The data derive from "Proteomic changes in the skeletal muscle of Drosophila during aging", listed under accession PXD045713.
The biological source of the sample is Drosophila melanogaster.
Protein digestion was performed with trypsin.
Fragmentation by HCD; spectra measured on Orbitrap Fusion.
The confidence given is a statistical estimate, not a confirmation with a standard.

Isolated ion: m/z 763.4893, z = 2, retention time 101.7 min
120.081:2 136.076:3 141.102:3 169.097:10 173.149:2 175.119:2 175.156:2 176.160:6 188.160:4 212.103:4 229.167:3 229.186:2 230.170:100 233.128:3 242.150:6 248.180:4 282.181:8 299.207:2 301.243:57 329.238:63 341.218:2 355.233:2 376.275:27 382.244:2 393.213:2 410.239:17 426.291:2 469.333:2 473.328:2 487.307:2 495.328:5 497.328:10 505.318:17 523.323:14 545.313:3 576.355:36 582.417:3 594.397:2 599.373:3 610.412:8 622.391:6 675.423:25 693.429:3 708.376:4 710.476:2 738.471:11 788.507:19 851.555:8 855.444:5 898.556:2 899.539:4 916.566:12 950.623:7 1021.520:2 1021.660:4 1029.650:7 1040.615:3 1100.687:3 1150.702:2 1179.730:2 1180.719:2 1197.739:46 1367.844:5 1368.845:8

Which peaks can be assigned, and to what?
tag ion 230.17, b1+ 329.24, a1+ 301.24, y9+ 1197.74, y3+ 576.36, y1+ 376.28, y4+ 675.42, y5+ 788.51, int PALQ 410.24, y2+ 505.32, int PALQL 523.32, y6+ 916.57, b5+ 738.47, b3+ 497.33, int PA 169.10, b6+ 851.56, int PAL 282.18, b4+ 610.41, b7+ 950.62, y7+ 1029.65, int PALQLV 622.39, int LQ 242.15, y6-NH3+ 899.54, b8+ 1021.66, y8+ 1100.69, a4+ 582.42, int PA-CO 141.10, y9++ 599.37, b9+ 1150.70, a3+ 469.33, b2+ 426.29, a5+ 710.48, int LQL 355.23, y9-NH3+ 1180.72, y2-H2O+ 487.31, int QLV 341.22, y9-H2O+ 1179.73, y6-H2O+ 898.56

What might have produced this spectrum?
(+229.16)-VPALQLVAEK(+229.16), confident, 99%

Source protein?
Glutathione S transferase O3 (GstO3, Q9VSL2), residues 70 to 79.

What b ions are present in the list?
b1, b2, b3, b4, b5, b6, b7, b8 and b9.

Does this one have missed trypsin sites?
Zero.

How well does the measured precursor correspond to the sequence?
Expected m/z 763.4895; deviation -0.3 ppm.